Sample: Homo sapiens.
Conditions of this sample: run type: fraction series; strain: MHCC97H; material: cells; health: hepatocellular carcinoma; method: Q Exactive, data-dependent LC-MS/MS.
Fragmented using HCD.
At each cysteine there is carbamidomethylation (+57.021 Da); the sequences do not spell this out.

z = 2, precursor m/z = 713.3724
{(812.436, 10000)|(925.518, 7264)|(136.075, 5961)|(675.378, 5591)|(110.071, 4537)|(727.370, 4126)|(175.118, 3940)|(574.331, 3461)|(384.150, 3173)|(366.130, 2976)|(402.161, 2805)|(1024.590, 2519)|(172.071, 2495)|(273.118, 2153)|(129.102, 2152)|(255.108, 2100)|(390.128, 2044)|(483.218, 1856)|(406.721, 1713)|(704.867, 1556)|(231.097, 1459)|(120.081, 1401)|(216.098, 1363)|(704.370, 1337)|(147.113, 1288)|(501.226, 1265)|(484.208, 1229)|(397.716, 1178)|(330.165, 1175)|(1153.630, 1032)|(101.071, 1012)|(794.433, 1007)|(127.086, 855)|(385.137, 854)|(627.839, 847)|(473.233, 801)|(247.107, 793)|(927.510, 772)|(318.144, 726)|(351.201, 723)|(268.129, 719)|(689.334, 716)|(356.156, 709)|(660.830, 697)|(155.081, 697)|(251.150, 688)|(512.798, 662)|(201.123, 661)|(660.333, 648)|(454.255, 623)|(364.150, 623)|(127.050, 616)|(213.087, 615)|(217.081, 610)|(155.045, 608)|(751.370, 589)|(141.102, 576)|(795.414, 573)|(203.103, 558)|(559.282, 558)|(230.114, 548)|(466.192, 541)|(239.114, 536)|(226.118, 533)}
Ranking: {"GNTEVIHTGTLQR": 0.99}
Modified residues: none
Elemental formula: C59H100N20O21
Cleavages seen: 8 of 12
Interpreted peaks:
immonium Q 101.071
immonium H 110.071
b2-NH3 155.045
b2 172.071
y1 175.118
int. TE-CO 203.103
int. TE-H2O 213.087
int. NT 216.098
int. TE 231.097
int. HT 239.114
int. IH 251.150
b3-H2O 255.108
b3 273.118
int. TEV 330.165
b4-H2O 384.150
b4-NH3 385.137
y7-H2O(2+) 397.716
b4 402.161
y7(2+) 406.721
y8-H2O(2+) 454.255
a5 473.233
b5-H2O 483.218
b5-NH3 484.208
b5 501.226
y9(2+) 512.798
y5 574.331
y11(2+) 627.839
y6 675.378
parent-H2O(2+) 704.370
parent-NH3(2+) 704.867
b7 751.370
y7-H2O 794.433
y7-NH3 795.414
y7 812.436
y8 925.518
y9 1024.590
y10 1153.630